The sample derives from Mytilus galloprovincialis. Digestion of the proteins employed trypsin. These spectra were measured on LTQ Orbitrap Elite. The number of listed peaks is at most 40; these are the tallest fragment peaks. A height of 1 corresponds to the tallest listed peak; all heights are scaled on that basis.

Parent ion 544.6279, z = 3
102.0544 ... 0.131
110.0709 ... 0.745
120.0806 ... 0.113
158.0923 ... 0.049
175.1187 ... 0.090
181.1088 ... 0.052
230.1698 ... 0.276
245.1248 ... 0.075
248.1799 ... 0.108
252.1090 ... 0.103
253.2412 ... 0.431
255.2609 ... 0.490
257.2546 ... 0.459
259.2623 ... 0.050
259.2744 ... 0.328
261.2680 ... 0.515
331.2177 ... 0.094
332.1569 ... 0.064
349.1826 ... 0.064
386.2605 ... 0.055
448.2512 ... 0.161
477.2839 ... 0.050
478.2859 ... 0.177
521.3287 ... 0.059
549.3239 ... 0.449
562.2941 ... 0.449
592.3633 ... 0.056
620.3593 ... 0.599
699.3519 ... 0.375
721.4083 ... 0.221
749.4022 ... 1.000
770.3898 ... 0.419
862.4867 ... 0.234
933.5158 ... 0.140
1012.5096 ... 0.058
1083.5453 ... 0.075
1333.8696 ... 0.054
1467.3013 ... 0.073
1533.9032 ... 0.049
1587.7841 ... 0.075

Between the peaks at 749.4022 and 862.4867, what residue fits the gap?
Gap: 113.0845 | Match: leucine or isoleucine (L/I) | Residue mass: 113.0841

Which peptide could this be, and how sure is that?
[TMT6plex]-TFAAEIAHNVSSR
Assignment confidence: very strong

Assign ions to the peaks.
y1 at 175.1187; y3 at 349.1826; y4 at 448.2512; y5 at 562.2941; y6 at 699.3519; y7 at 770.3898; y9 at 1012.5096; y10 at 1083.5453; b1 at 331.2177; b2 at 478.2859; b3 at 549.3239; b4 at 620.3593; b5 at 749.4022; b6 at 862.4867; b7 at 933.5158; y1-NH3 at 158.0923; y2-NH3 at 245.1248; y3-NH3 at 332.1569; a3 at 521.3287; a4 at 592.3633; a5 at 721.4083; internal HN at 252.1090; imm. E at 102.0544; imm. H at 110.0709; imm. F at 120.0806; whole tag at 230.1698

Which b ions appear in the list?
b1, b2, b3, b4, b5, b6 and b7.